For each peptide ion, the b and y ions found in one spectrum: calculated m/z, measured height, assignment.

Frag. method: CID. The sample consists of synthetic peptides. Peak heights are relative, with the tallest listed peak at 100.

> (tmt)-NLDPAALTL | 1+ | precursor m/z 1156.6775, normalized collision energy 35
344.2131/3 "b(1)+"
457.2972/6 "b(2)+"
572.3242/100 "b(3)+"
585.3607/3 "y(6)+"
669.3769/2 "b(4)+"
740.4140/14 "b(5)+"
811.4511/35 "b(6)+"
924.5352/48 "b(7)+"
1025.5829/23 "b(8)+"

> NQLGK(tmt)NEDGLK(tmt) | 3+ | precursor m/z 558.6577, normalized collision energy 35
243.1088/18 "b(2)+"
245.1835/2 "y(2)++"
273.6943/6 "y(3)++"
356.1928/16 "b(3)+"
376.2757/41 "y(1)+"
385.7397/6 "b(5)++"
413.2143/2 "b(4)+"
442.7612/6 "b(6)++"
452.7505/4 "y(6)++"
489.3598/14 "y(2)+"
507.2825/47 "b(7)++"
546.3813/61 "y(3)+"
564.7960/2 "b(8)++"
593.3067/6 "b(9)++"
631.3795/10 "y(7)++"
649.8488/12 "b(10)++"
659.8902/100 "y(8)++"
661.4082/49 "y(4)+"
716.4322/82 "y(9)++"
770.4722/2 "b(5)+"
790.4508/8 "y(5)+"
904.4937/8 "y(6)+"

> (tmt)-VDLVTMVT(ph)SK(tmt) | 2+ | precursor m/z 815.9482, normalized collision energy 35
329.2386/5 "b(1)+"
376.2757/75 "y(1)+"
444.2656/21 "b(2)+"
463.3078/43 "y(2)+"
488.2428/6 "y(6)++"
537.7770/2 "y(7)++"
557.3496/19 "b(3)+"
594.3190/5 "y(8)++"
644.3218/12 "y(3)+"
651.8325/5 "y(9)++"
656.4180/32 "b(4)+"
743.3902/7 "y(4)+"
757.4657/100 "b(5)+"
874.4307/5 "y(5)+"
888.5062/7 "b(6)+"
975.4783/11 "y(6)+"
987.5746/14 "b(7)+"
1074.5468/9 "y(7)+"
1168.5886/2 "b(8)+"
1187.6309/7 "y(8)+"
1255.6206/14 "b(9)+"
1302.6577/5 "y(9)+"

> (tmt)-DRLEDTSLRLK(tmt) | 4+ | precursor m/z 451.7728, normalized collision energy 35
188.6415/1 "y(1)++"
245.1835/1 "y(2)++"
251.1528/10 "b(2)++"
253.5198/2 "y(4)+++"
307.6948/2 "b(3)++"
323.2341/2 "y(3)++"
345.1971/11 "b(1)+"
372.2161/14 "b(4)++"
376.2757/30 "y(1)+"
379.7761/5 "y(4)++"
423.2921/8 "y(5)++"
429.7296/85 "b(5)++"
439.2438/30 "b(9)+++"
473.8160/100 "y(6)++"
476.9384/4 "b(10)+++"
480.2534/5 "b(6)++"
487.2980/9 "y(10)+++"
489.3598/25 "y(2)+"
501.2982/4 "b(2)+"
523.7694/19 "b(7)++"
531.3295/39 "y(7)++"
580.3115/8 "b(8)++"
595.8508/18 "y(8)++"
652.3928/14 "y(9)++"

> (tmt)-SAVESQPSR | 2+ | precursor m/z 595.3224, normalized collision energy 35
175.1190/12 "y(1)+"
262.1510/4 "y(2)+"
287.6508/1 "y(5)++"
317.2022/11 "b(1)+"
352.1721/3 "y(6)++"
359.2037/17 "y(3)+"
388.2393/25 "b(2)+"
401.7063/2 "y(7)++"
437.2249/3 "y(8)++"
487.3078/34 "b(3)+"
574.2944/100 "y(5)+"
616.3503/70 "b(4)+"
703.3369/31 "y(6)+"
802.4053/19 "y(7)+"
831.4410/66 "b(6)+"
873.4424/21 "y(8)+"
928.4937/4 "b(7)+"
1015.5258/30 "b(8)+"

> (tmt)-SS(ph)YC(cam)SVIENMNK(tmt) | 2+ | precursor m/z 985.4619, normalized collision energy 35
317.2022/11 "b(1)+"
376.2757/69 "y(1)+"
484.2006/12 "b(2)+"
489.2680/11 "y(6)++"
490.3187/23 "y(2)+"
582.3182/3 "y(8)++"
621.3591/26 "y(3)+"
647.2639/7 "b(3)+"
662.3336/2 "y(9)++"
735.4021/68 "y(4)+"
743.8652/9 "y(10)++"
807.2946/24 "b(4)+"
827.3644/9 "y(11)++"
864.4446/100 "y(5)+"
894.3266/15 "b(5)+"
977.5287/32 "y(6)+"
993.3950/3 "b(6)+"
1076.5972/23 "y(7)+"
1106.4791/31 "b(7)+"
1163.6292/33 "y(8)+"
1235.5217/24 "b(8)+"
1323.6598/42 "y(9)+"
1349.5646/12 "b(9)+"
1480.6051/10 "b(10)+"
1486.7231/45 "y(10)+"
1594.6481/12 "b(11)+"
1653.7216/2 "y(11)+"

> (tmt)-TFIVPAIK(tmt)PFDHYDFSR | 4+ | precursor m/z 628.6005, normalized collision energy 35
331.2179/2 "b(1)+"
409.2194/8 "y(3)+"
412.6879/6 "y(6)++"
470.2014/2 "y(7)++"
478.2863/9 "b(2)+"
514.2631/7 "y(10)+++"
524.2463/8 "y(4)+"
543.7356/2 "y(8)++"
551.9578/5 "y(11)+++"
591.3704/55 "b(3)+"
592.2620/43 "y(9)++"
607.9877/100 "y(13)+++"
609.0308/27 "b(12)+++"
641.0105/2 "y(14)+++"
663.3852/8 "b(13)+++"
664.9390/43 "b(8)++"
687.3097/11 "y(5)+"
690.4388/54 "b(4)+"
701.7275/8 "b(14)+++"
770.8909/15 "y(10)++"
779.7610/1 "b(16)+++"
786.9995/4 "b(10)++"
787.4915/2 "b(5)+"
824.3686/7 "y(6)+"
827.4330/8 "y(11)++"
844.5130/16 "b(11)++"
858.5287/4 "b(6)+"
862.9515/13 "y(12)++"
911.4779/94 "y(13)++"
913.0425/30 "b(12)++"
939.3955/2 "y(7)+"
1183.5167/10 "y(9)+"

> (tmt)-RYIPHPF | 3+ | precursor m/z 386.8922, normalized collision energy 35
263.1390/41 "y(2)+"
331.7130/2 "b(3)++"
380.2394/3 "b(4)++"
448.7688/100 "b(5)++"

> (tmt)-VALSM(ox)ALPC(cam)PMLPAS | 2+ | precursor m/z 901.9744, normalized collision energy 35
274.1397/12 "y(3)+"
387.2238/3 "y(4)+"
513.3598/1 "b(3)+"
600.3918/3 "b(4)+"
615.3171/13 "y(6)+"
747.4272/2 "b(5)+"
818.4644/5 "b(6)+"
872.4005/75 "y(8)+"
931.5484/100 "b(7)+"
985.4846/5 "y(9)+"
1028.6012/1 "b(8)+"
1056.5216/1 "y(10)+"
1188.6318/20 "b(9)+"
1416.7251/6 "b(11)+"
1529.8091/46 "b(12)+"

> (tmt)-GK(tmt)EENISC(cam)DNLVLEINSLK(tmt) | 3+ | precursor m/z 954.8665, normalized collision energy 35
376.2757/15 "y(1)+"
387.2497/2 "b(3)++"
451.7710/2 "b(4)++"
489.3598/8 "y(2)+"
508.7925/5 "b(5)++"
565.3345/6 "b(6)++"
576.3918/16 "y(3)+"
608.8505/5 "b(7)++"
688.8658/3 "b(8)++"
690.4348/42 "y(4)+"
746.3793/62 "b(9)++"
773.4922/2 "b(3)+"
803.5188/80 "y(5)+"
859.9428/100 "b(11)++"
902.5347/4 "b(4)+"
909.4771/78 "b(12)++"
924.0109/2 "y(14)++"
932.5614/34 "y(6)+"
966.0190/23 "b(13)++"
1016.5777/4 "b(5)+"
1030.5404/80 "b(14)++"
1045.6455/46 "y(7)+"
1087.0824/46 "b(15)++"
1129.6617/5 "b(6)+"
1144.7139/41 "y(8)+"
1187.6199/7 "b(17)++"
1216.6937/1 "b(7)+"
1244.1619/14 "b(18)++"
1257.7980/3 "y(9)+"
1371.8409/10 "y(10)+"
1486.8678/2 "y(11)+"
1491.7513/2 "b(9)+"
1605.7943/1 "b(10)+"
1718.8783/3 "b(11)+"
1733.9305/1 "y(13)+"
1817.9468/2 "b(12)+"

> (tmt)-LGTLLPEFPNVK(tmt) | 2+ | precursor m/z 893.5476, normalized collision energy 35
343.2543/4 "b(1)+"
376.2757/11 "y(1)+"
400.2757/3 "b(2)+"
475.3441/3 "y(2)+"
501.3234/14 "b(3)+"
586.8475/7 "y(8)++"
589.3871/1 "y(3)+"
614.4075/39 "b(4)+"
686.4398/28 "y(4)+"
727.4915/83 "b(5)+"
833.5082/16 "y(5)+"
953.5869/10 "b(7)+"
962.5508/3 "y(6)+"
1059.6036/100 "y(7)+"
1100.6553/12 "b(8)+"
1172.6876/16 "y(8)+"
1285.7717/5 "y(9)+"
1311.7510/2 "b(10)+"
1386.8195/2 "y(10)+"
1410.8195/6 "b(11)+"
1443.8409/6 "y(11)+"